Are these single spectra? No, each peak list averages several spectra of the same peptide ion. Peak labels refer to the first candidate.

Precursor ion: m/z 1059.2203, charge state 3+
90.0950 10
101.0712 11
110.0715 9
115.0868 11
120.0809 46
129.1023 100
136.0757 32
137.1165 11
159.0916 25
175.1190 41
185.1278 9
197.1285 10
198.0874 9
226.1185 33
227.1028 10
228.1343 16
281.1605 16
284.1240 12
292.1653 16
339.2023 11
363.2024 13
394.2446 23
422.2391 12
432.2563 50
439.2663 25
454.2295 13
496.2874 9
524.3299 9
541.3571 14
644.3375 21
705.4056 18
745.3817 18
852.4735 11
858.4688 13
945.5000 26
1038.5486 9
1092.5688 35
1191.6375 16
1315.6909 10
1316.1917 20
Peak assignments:
y1 +R: 175.12
y4 +ASV: 432.26
y6 +PD: 644.34
y7 +T: 745.38
y8 +I: 858.47
y9 +S: 945.50
y10 +F: 1092.57
y11 +V: 1191.64
b2 +YK: 292.17
b3 +A: 363.20
int PDA: 284.12
F immonium: 120.08
Y immonium: 136.08
W immonium: 159.09
Assignment: YKAFDGYWGTKPKIDTLVFSITPDASVR, probability 0.90
Modified residues: none | Elemental formula: C149H223N35O42 | Cleavages seen: 10 of 27

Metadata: The biological material was derived from Escherichia coli. Acquired with HCD fragmentation.